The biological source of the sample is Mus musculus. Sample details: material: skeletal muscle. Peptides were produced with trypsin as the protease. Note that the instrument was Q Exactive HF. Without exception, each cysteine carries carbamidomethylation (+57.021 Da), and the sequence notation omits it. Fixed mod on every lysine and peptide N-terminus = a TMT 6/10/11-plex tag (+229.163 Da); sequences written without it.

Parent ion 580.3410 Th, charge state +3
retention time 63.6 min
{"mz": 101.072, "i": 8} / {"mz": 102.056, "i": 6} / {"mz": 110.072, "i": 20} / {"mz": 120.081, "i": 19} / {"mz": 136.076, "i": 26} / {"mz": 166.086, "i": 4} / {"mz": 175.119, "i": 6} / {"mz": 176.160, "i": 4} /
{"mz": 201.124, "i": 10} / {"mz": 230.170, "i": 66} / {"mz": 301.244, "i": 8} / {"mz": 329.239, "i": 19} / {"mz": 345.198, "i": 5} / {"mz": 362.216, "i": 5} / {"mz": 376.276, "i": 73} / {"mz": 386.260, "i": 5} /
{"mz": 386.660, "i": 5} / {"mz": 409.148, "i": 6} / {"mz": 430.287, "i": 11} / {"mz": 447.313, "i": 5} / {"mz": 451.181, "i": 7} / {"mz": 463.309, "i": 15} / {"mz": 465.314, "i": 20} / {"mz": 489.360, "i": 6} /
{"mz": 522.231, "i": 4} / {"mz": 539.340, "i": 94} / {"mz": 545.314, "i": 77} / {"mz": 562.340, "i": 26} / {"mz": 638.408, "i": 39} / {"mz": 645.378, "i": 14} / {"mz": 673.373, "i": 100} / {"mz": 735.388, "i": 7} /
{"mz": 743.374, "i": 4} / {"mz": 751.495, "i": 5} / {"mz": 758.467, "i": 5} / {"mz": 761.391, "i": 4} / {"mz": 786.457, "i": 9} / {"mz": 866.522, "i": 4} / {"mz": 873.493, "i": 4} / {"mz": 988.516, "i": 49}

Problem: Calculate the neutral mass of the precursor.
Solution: 1738.001 Da, the result of (m/z minus 1.00728) times 3.

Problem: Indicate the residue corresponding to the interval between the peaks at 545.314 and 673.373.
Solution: A difference of 128.059 is observed; it matches glutamine (Q), residue mass 128.059.

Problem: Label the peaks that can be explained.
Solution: 376.276 (y1 +K) | 539.340 (y2 +Y) | 638.408 (y3 +V) | 751.495 (y4 +I) | 866.522 (y5 +D) | 329.239 (b1 +V) | 430.287 (b2 +T) | 545.314 (b3 +D) | 673.373 (b4 +Q) | 786.457 (b5 +I) | 873.493 (b6 +S) | 988.516 (b7 +D) | 301.244 (a1) | 645.378 (a4) | 758.467 (a5) | 201.124 (internal IS) | 101.072 (imm Q) | 136.076 (imm Y) | 230.170 (cleaved tag)

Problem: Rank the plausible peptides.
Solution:
  VTDQISDIVYK	0.99

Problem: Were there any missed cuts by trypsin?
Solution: No.